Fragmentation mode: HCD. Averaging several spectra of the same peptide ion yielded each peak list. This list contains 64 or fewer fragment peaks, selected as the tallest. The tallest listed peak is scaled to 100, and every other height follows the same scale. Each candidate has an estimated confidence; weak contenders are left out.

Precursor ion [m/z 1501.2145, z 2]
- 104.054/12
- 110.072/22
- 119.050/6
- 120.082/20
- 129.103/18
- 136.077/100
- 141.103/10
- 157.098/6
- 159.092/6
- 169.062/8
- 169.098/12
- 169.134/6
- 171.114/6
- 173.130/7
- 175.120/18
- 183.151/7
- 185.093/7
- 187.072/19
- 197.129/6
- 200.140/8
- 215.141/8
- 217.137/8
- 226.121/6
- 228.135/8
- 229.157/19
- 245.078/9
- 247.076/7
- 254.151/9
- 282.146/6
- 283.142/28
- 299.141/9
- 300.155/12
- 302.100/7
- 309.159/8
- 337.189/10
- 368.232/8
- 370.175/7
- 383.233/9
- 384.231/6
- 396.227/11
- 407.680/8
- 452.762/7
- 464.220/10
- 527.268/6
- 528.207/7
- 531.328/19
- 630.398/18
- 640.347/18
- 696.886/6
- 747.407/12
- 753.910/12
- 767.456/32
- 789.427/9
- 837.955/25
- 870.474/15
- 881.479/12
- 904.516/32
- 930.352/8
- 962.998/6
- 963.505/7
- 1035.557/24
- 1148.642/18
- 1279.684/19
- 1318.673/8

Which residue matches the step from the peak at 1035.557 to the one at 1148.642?
The distance between the peaks is 113.085, which fits the residue mass of leucine or isoleucine (L/I), 113.084.

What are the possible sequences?
EGIM[+15.9949]DEGESLYSPANIMLMHHVTAALR
Confidence in the match: 0.98

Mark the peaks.
175.120 y1, 531.328 y5, 630.398 y6, 767.456 y7, 904.516 y8, 1035.557 y9, 1148.642 y10, 1279.684 y11, 753.910 y13²⁺, 789.427 y14²⁺, 837.955 y15²⁺, 881.479 y16²⁺, 962.998 y17²⁺, 187.072 b2, 300.155 b3, 169.062 b2-H2O, 282.146 b3-H2O, 141.103 int PA-CO, 157.098 int SP-CO, 169.098 int PA, 171.114 int GI, 185.093 int SP, 200.140 int NI-CO, 228.135 int NI, 245.078 int DE, 283.142 int PAN, 302.100 int DEG, 370.175 int SPAN, 396.227 int PANI, 527.268 int PANIM, 640.347 int PANIML, 104.054 imm(M), 110.072 imm(H), 136.077 imm(Y), 963.505 y17²⁺+i

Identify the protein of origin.
Protein translocase subunit SecA (secA, P10408), residues 289 to 315.

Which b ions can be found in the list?
b2 and b3.

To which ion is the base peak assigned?
Ion: imm(Y). m/z: 136.077. Corresponds to the immonium ion of tyrosine.

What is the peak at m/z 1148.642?
m/z 1148.642 = y10; the last 10 residues (LMHHVTAALR), charge 1+.